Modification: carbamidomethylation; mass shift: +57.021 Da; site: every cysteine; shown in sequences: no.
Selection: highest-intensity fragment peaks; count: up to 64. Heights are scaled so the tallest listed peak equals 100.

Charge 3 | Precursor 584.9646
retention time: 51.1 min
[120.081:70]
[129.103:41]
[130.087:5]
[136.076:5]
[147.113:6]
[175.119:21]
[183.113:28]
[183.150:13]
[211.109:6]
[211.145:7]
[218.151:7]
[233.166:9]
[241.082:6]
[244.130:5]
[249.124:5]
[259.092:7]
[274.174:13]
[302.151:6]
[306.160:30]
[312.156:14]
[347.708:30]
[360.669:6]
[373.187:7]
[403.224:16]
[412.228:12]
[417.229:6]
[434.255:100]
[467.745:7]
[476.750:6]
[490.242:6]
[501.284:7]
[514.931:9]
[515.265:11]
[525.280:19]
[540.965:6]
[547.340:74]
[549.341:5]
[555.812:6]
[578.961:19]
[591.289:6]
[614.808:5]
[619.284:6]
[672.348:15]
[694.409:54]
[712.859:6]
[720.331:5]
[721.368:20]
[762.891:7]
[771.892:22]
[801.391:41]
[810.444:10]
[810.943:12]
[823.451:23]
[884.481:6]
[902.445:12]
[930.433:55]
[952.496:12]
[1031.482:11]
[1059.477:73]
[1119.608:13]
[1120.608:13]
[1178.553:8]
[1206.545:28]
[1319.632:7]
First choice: (pyro)-QVTGRFEEEFIKMR (prob. 99%)
PTMs: cyclisation to pyroglutamate on the N-terminus | Chemical formula: C78H121N21O23S | Monoisotopic mass: 1751.8665 Da | Precursor mass error: +3.1 ppm | Bond coverage: 11 of 13 | Protein: Sorting nexin-9 (SNX9, Q9Y5X1) | Protein positions: 314-327 | Taxon: Homo sapiens | Residues whose order the peaks leave open: Q1-V2, G4-R5
Fragment annotation:
[120.081:70] (imm F)
[129.103:41] (?)
[130.087:5] (?)
[136.076:5] (?)
[147.113:6] (?)
[175.119:21] (y1)
[183.113:28] (a2)
[183.150:13] (?)
[211.109:6] (b2)
[211.145:7] (?)
[218.151:7] (?)
[233.166:9] (?)
[241.082:6] (int EE-H2O)
[244.130:5] (?)
[249.124:5] (?)
[259.092:7] (int EE)
[274.174:13] (y4++)
[302.151:6] (?)
[306.160:30] (y2)
[312.156:14] (b3)
[347.708:30] (y5++)
[360.669:6] (?)
[373.187:7] (?)
[403.224:16] (y6-H2O++)
[412.228:12] (y6++)
[417.229:6] (y3-NH3)
[434.255:100] (y3)
[467.745:7] (y7-H2O++)
[476.750:6] (y7++)
[490.242:6] (int GRFE)
[501.284:7] (?)
[514.931:9] (y12+++)
[515.265:11] (y12+++ iso1)
[525.280:19] (b5)
[540.965:6] (?)
[547.340:74] (y4)
[549.341:5] (?)
[555.812:6] (?)
[578.961:19] (precursor-H2O+++)
[591.289:6] (?)
[614.808:5] (y9++)
[619.284:6] (?)
[672.348:15] (b6)
[694.409:54] (y5)
[712.859:6] (y11-NH3++)
[720.331:5] (?)
[721.368:20] (y11++)
[762.891:7] (y12-H2O++)
[771.892:22] (y12++)
[801.391:41] (b7)
[810.444:10] (?)
[810.943:12] (?)
[823.451:23] (y6)
[884.481:6] (?)
[902.445:12] (a8)
[930.433:55] (b8)
[952.496:12] (y7)
[1031.482:11] (a9)
[1059.477:73] (b9)
[1119.608:13] (?)
[1120.608:13] (?)
[1178.553:8] (a10)
[1206.545:28] (b10)
[1319.632:7] (b11)

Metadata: The biological material was derived from Homo sapiens. Protease for the digest: trypsin. Fragmentation: HCD.